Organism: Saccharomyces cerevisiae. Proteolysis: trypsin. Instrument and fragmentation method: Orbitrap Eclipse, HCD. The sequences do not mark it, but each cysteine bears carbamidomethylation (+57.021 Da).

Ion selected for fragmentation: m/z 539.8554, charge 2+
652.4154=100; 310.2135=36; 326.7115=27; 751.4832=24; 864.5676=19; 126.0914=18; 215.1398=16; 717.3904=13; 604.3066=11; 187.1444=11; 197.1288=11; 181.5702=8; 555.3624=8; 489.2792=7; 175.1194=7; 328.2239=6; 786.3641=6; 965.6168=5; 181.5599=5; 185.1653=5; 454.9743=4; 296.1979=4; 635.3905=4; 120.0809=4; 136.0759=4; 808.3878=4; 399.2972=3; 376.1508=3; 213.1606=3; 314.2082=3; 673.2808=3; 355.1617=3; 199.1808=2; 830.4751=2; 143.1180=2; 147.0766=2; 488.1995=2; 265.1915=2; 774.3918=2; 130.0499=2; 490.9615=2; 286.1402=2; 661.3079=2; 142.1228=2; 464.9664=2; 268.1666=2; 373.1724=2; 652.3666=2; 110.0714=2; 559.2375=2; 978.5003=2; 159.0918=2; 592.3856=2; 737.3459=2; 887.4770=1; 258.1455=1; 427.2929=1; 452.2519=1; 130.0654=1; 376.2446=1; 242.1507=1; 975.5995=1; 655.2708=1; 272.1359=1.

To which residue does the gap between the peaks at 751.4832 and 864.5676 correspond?
The distance between the peaks is 113.0844, which fits the residue mass of leucine or isoleucine (L/I), 113.0841.

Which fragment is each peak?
[(175.1194, "y_1"), (555.3624, "y_4"), (652.4154, "y_5"), (326.7115, "y_5++"), (751.4832, "y_6"), (376.2446, "y_6++"), (864.5676, "y_7"), (965.6168, "y_8"), (215.1398, "b_2"), (328.2239, "b_3"), (427.2929, "b_4"), (635.3905, "y_5-NH3"), (197.1288, "b_2-H2O"), (310.2135, "b_3-H2O"), (187.1444, "a_2"), (399.2972, "a_4"), (185.1653, "internal-IV-CO"), (213.1606, "internal-IV"), (268.1666, "internal-PK(ac)"), (296.1979, "internal-TIV-H2O"), (314.2082, "internal-TIV"), (126.0914, "imm(K(ac)-NH3)"), (143.1180, "imm(K(ac))")]

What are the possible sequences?
ITIVPPK(ac)LR (confidence 99%)

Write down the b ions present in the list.
b2, b3 and b4.

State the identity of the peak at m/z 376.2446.
It is y_6++ at m/z 376.2446: the last 6 residues (VPPKLR), charge 2+.